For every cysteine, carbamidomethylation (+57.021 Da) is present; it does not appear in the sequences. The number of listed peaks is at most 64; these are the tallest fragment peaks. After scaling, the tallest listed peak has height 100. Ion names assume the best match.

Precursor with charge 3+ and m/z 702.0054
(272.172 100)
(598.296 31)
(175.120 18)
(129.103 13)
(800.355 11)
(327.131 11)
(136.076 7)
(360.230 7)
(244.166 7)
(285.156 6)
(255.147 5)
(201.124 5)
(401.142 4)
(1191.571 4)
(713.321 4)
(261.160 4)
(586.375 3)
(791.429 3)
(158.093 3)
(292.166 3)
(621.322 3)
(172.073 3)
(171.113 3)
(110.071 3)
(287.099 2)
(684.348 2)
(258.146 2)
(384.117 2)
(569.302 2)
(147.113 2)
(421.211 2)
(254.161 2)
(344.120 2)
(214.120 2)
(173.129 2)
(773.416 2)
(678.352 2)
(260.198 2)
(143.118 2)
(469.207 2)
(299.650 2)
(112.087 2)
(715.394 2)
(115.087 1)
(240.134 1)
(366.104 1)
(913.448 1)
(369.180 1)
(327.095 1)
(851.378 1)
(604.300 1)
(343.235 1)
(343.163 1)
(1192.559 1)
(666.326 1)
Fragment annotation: 272.172 is y2; 598.296 is y5; 175.120 is y1; 800.355 is y7; 327.131 is internal DPN; 136.076 is immonium Y; 285.156 is internal GLGG; 255.147 is y2-NH3; 201.124 is internal SL; 1191.571 is b12; 713.321 is y6; 791.429 is b7; 158.093 is y1-NH3; 292.166 is b2; 621.322 is b5; 172.073 is internal GN; 171.113 is internal LG; 287.099 is internal GND; 258.146 is internal KE; 421.211 is b3; 254.161 is y2-H2O; 344.120 is internal GGND; 173.129 is internal SL-CO; 773.416 is b7-H2O; 678.352 is b6; 143.118 is internal LG-CO; 299.650 is y5²⁺; 112.087 is immonium R-NH3; 240.134 is internal KE-H2O; 913.448 is y8; 604.300 is b5-NH3; 343.163 is internal NDL
First choice: YKESLGLGGGNDLSDPNDPR, 99%
Monoisotopic mass: 2102.9869 Da
Mass error: +3.6 ppm
Bonds covered: 11 of 19
Precursor neutral mass: 2102.994 Da
Stretches of unproven order: Y1-K2, S4-L5, G8-D12, P16-D18

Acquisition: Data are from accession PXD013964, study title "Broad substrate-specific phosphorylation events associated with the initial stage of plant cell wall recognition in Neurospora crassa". The sample was obtained from Neurospora crassa. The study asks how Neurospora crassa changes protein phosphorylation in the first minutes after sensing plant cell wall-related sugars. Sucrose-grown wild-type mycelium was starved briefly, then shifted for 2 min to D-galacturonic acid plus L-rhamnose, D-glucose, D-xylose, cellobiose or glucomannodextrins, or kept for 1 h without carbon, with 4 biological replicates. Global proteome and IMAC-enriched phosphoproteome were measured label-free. Experimental condition: strain: FGSC 2489; genotype: wild type; medium: Vogel's salts, pre-grown on 2% sucrose; treatment: cellobiose; dose: 0.5%; time: 2 minute. The peptides result from digestion with trypsin. These spectra were measured on Q Exactive.